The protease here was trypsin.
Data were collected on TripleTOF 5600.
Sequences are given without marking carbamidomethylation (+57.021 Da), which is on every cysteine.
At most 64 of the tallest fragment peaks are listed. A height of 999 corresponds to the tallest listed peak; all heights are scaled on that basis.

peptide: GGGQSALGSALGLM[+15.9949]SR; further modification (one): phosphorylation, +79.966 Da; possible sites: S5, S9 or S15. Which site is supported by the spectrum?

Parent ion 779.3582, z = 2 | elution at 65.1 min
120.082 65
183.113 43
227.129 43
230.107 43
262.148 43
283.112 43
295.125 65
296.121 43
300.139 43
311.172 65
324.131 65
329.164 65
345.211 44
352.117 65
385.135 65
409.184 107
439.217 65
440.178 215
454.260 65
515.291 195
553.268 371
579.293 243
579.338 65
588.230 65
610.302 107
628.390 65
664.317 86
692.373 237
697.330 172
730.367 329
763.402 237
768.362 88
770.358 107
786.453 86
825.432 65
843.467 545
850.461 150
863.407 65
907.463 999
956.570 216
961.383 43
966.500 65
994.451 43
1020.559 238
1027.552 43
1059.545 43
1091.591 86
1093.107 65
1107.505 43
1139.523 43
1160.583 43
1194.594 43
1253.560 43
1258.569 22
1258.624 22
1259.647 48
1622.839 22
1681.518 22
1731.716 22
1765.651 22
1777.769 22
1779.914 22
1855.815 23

The answer is S5, corresponding to GGGQS[+79.9663]ALGSALGLM[+15.9949]SR. Compatible with y8 at 850.461, y9 at 907.463 and y10 at 1020.559: S5. Not compatible: S9. Agreement with y5 at 579.293, y9 at 907.463 and y10 at 1020.559 is found for S5 but not for S15.

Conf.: 0.99
Fragment assignments: 262.148 -> y2, 409.184 -> y3, 515.291 -> y5-64, 553.268 -> b7-98, 579.293 -> y5, 610.302 -> b8-98, 692.373 -> y6, 697.330 -> b9-98, 730.367 -> precursor-98^2, 763.402 -> y7, 768.362 -> b10-98, 770.358 -> precursor-18^2, 843.467 -> y9-64, 850.461 -> y8, 907.463 -> y9, 1020.559 -> y10, 1091.591 -> y11, 1258.569 -> y12